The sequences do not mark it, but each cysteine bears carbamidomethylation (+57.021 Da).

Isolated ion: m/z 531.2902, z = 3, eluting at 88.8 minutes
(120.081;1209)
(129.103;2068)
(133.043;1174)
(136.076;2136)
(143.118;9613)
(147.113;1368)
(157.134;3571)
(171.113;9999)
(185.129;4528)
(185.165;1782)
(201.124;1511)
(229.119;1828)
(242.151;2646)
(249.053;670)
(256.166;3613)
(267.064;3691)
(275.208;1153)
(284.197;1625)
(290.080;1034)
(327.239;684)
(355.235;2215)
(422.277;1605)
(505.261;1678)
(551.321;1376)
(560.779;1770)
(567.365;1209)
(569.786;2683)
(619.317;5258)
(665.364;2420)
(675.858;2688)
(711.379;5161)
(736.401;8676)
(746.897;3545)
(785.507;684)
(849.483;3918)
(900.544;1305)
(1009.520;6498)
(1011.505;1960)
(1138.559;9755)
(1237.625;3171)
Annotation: [(147.113, "y_1 +K"), (275.208, "y_2 +K"), (422.277, "y_3 +F"), (551.321, "y_4 +E"), (665.364, "y_5 +N"), (736.401, "y_6 +A"), (849.483, "y_7 +I"), (1009.520, "y_8 +C"), (505.261, "y_8(2+)"), (1138.559, "y_9 +E"), (569.786, "y_9(2+)"), (1237.625, "y_10 +V"), (619.317, "y_10(2+)"), (675.858, "y_11(2+) +L"), (711.379, "y_12(2+) +A"), (746.897, "y_13(2+) +A"), (171.113, "b_2 +VA"), (242.151, "b_3 +A"), (355.235, "b_4 +L"), (129.103, "y_1-H2O"), (560.779, "y_9-H2O(2+)"), (143.118, "a_2"), (327.239, "a_4"), (157.134, "int. AL-CO"), (185.129, "int. AL"), (201.124, "int. VE-CO"), (229.119, "int. VE"), (256.166, "int. AAL"), (284.197, "int. ALV"), (290.080, "int. EC"), (120.081, "imm. F"), (133.043, "imm. C(cam)")]
Candidates, best first:
#1 VAALVECIANEFKK (confident, 99%)
Modified residues: only the fixed ones
Calculated monoisotopic mass: 1590.8440 Da
Mass error: +3.0 ppm
Explained intensity: 89%
Cleavages seen: 13 of 13
Species: Ixodes scapularis

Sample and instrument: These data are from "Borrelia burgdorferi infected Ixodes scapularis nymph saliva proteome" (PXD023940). The sample: organism: Ixodes scapularis; material: saliva. Enzymatic digestion was performed using trypsin. Tandem mass spectra were obtained on Q Exactive.